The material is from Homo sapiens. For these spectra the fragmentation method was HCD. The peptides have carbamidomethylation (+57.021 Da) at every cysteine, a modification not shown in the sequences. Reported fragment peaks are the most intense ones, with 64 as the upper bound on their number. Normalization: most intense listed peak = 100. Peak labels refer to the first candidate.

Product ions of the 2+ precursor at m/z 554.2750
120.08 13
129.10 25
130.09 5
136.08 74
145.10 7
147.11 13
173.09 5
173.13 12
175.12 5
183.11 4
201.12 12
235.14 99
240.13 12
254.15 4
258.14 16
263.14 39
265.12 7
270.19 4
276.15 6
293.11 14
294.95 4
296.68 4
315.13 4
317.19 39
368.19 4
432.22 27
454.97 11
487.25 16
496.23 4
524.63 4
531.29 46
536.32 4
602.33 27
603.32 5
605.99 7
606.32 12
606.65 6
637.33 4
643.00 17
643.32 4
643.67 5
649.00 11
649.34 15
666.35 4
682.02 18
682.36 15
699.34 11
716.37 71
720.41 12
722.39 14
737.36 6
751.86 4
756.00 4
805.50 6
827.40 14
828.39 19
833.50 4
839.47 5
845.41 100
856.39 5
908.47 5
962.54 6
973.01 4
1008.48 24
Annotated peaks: 175.12 y1+ +R | 317.19 y3+ +AA | 432.22 y4+ +D | 531.29 y5+ +V | 602.33 y6+ +A | 716.37 y7+ +N | 845.41 y8+ +E | 1008.48 y9+ +Y | 263.14 b2+ +VY | 699.34 y7-NH3+ | 827.40 y8-H2O+ | 828.39 y8-NH3+ | 496.23 y9-NH3++ | 235.14 a2+ | 265.12 int(YE-CO) | 293.11 int(YE) | 315.13 int(ENA) | 136.08 Imm-Y
Shortlist:
1. VYENAVDAAR, 0.99
PTMs: none | Precursor error: -0.2 ppm | Explained intensity: 62% | Protein's organism: Homo sapiens | Observed mass: 1106.535 Da | Order taken from the database: none